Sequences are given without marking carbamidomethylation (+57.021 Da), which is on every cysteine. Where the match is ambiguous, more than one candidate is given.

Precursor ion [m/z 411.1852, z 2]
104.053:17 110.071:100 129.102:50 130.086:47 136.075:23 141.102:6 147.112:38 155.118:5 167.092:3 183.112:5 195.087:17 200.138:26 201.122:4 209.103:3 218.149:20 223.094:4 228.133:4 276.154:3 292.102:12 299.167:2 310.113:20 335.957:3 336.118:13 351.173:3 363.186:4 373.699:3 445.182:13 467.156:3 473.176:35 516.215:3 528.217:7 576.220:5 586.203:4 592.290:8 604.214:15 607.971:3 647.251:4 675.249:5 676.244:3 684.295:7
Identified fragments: 147.112 = y1 +K | 218.149 = y2 +A | 684.295 = y6 | 195.087 = b2 +HG | 310.113 = b3 +D | 473.176 = b4 +Y | 604.214 = b5 +M | 675.249 = b6 +A | 129.102 = y1-H2O | 130.086 = y1-NH3 | 200.138 = y2-H2O | 201.122 = y2-NH3 | 292.102 = b3-H2O | 586.203 = b5-H2O | 167.092 = a2 | 445.182 = a4 | 576.220 = a5 | 336.118 = internal GDY | 467.156 = internal GDYM | 104.053 = Imm-M | 110.071 = Imm-H | 136.075 = Imm-Y
Best match: HGDYMAK
Confidence: firm, 99%
PTMs: none
Theoretical neutral mass: 820.3538 Da
Mass error: +2.5 ppm
Intensity explained: 87%
Bonds covered: 6 of 6

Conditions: Cleaved with trypsin. Precursors were fragmented using HCD; instrument: Q Exactive.